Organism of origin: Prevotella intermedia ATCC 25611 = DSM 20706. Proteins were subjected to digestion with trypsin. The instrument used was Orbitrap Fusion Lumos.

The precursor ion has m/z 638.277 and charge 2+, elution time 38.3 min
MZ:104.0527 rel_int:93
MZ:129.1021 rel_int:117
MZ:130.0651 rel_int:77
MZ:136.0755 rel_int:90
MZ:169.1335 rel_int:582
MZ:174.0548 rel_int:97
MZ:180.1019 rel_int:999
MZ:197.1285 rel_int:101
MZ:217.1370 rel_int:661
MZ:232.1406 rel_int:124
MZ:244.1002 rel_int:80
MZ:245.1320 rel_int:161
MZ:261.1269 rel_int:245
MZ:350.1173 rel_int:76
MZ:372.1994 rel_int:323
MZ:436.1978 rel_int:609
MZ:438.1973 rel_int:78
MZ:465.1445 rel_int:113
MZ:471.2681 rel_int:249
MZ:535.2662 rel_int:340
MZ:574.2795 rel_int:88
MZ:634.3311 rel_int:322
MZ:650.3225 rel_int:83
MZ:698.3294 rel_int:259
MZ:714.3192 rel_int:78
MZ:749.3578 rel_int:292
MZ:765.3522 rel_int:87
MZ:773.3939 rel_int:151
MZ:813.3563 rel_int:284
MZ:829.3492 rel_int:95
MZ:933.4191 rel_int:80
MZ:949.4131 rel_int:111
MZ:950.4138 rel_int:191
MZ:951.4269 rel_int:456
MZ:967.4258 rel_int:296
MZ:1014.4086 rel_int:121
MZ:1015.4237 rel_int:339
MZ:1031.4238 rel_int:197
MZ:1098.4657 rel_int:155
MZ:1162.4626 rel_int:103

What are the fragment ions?
y2 +GR = 232.1406, y4 +GM(ox) = 436.1978, y5 +V = 535.2662, y6 +Y = 698.3294, y7 +D = 813.3563, y8 +W(diox) = 1031.4238, y9 +M = 1162.4626, b2 +IM = 245.1320, y4-CH4SO = 372.1994, y5-CH4SO = 471.2681, y6-CH4SO = 634.3311, y7-CH4SO = 749.3578, y8-CH4SO = 967.4258, y8-NH3 = 1014.4086, y9-CH4SO = 1098.4657, a2 = 217.1370, int. MW(diox)D = 465.1445, immonium M = 104.0527, immonium Y = 136.0755

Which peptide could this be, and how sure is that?
IMW(diox)DYVGM(ox)GR (0.90)

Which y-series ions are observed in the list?
y2, y4, y5, y6, y7, y8 and y9.

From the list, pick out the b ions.
b2.

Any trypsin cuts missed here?
No site was missed.